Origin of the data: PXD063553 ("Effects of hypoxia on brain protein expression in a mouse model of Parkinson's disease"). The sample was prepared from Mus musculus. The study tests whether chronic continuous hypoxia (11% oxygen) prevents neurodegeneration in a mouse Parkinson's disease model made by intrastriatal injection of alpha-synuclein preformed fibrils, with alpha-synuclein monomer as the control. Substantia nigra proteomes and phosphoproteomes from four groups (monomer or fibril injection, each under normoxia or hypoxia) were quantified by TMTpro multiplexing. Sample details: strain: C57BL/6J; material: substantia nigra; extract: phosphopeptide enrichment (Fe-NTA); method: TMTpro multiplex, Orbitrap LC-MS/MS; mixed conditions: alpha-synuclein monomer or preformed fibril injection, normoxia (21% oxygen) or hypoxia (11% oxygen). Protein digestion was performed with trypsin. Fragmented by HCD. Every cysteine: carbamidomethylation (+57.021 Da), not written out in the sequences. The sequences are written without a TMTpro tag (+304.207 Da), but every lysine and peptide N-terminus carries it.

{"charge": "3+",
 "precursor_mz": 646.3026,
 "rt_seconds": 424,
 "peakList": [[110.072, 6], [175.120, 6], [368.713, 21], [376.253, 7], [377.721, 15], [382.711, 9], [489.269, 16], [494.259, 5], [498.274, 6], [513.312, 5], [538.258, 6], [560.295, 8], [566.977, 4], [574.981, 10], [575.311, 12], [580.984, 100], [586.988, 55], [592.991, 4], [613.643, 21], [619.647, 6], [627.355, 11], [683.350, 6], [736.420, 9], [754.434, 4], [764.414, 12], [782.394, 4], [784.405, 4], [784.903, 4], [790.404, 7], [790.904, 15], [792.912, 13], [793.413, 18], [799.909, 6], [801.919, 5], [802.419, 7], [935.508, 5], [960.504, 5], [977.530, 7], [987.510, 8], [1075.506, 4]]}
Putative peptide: AHGGHPGS(+79.97)PRGS(+79.97)LSR
Reliability: 50%
Could also be: AHGGHPGS(+79.97)PRGSLS(+79.97)R (40%)
Source protein: Proline-rich transmembrane protein 2 (Prrt2, E9PUL5) | Residues: 237-251 | Measured neutral mass: 1935.886 Da
Explained peaks (best match): 110.072: imm H, 175.120: y1, 376.253: b1, 377.721: y7-H3PO4^2, 382.711: b5^2, 494.259: b8-H3PO4^2, 513.312: b2, 538.258: y10-H3PO4^2, 613.643: p-H3PO4^3, 627.355: b4, 736.420: a5, 754.434: y7-H3PO4, 764.414: b5, 987.510: b8-H3PO4, 1075.506: y10-H3PO4